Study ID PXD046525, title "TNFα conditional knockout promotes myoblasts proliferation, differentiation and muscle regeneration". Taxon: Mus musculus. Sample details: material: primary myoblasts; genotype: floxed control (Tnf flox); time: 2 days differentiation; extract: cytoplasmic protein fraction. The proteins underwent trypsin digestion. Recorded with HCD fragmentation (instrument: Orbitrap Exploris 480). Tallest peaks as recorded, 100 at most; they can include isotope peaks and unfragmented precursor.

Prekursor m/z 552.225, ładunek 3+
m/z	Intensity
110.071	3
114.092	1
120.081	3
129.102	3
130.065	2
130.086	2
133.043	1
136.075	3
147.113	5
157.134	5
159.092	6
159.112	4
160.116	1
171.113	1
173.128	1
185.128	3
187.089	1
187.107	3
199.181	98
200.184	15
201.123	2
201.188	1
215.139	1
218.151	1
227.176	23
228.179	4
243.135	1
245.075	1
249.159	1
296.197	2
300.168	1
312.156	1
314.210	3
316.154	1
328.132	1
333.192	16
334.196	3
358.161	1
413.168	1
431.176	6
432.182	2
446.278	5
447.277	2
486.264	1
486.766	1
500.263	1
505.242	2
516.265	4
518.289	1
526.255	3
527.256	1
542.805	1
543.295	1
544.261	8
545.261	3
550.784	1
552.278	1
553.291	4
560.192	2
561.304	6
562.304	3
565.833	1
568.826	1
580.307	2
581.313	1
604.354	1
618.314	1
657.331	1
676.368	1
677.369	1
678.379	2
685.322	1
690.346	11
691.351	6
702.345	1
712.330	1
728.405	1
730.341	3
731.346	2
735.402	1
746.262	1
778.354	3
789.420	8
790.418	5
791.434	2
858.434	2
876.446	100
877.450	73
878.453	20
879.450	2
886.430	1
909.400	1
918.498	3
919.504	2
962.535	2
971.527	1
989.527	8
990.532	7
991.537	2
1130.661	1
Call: HDFC[+57.0215]WMC[+57.0215]LGDWK
Confidence in the match: fairly confident
Formula: C74H99N19O19S3; Calculated mass: 1653.6527 Da; Explained intensity: 9%; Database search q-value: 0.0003; Source protein: E3 ubiquitin-protein ligase ARIH2 (Arih2, Q9Z1K6); Position in protein: 319-330; Species: Mus musculus; Order taken from the database: H1-C4, C7-L8, G9-D10
Assigned peaks: y2 at 333.192, imm W at 159.092, y1 at 147.113, imm H at 110.071, y2 13C at 334.196, y1-H2O at 129.102, y6 at 778.354, imm F at 120.081, b4 at 560.192, y4 at 505.242, y1-NH3 at 130.086, imm C(cam) at 133.043, y7 at 909.400
Another precursor seems to contribute: LISVEDLWK (2+), giving b2 at 227.176, b3 at 314.210, y3 at 446.278, y4 at 561.304, y5 at 690.346, y7 at 876.446, y8 at 989.527